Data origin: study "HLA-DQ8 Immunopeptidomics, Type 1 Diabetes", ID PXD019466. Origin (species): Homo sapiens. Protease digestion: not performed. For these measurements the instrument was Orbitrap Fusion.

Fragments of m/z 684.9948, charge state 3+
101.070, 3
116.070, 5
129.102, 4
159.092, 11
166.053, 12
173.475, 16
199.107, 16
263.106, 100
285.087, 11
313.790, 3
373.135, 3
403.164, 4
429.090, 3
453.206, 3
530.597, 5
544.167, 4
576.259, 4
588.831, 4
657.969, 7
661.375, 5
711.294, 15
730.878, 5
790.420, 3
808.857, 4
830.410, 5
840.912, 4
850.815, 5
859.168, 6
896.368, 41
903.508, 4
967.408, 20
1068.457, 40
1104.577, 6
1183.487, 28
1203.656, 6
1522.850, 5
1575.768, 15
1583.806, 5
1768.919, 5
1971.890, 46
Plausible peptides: {"NRKVYELSNVQEDSQPM[+15.9949]": "99%"}
Mods: oxidation on M17 | Theoretical neutral mass: 2051.9582 Da | Bond coverage: 9 of 16 | From protein: Intercellular adhesion molecule 1 (ICAM1, P05362) | Residues: 75-91 | Neutral mass: 2051.963 Da | Order taken from the database: N1-Y5, S8-N9, Q11-E12, S14-Q15
Identified fragments: 166.053 -> y1 | 263.106 -> y2 | 661.375 -> b5 | 790.420 -> b6 | 903.508 -> b7 | 1104.577 -> b9 | 1203.656 -> b10 | 730.878 -> b12 2+ | 1575.768 -> b13 | 199.107 -> y2-CH4SO | 373.135 -> int(QED) | 101.070 -> imm(Q)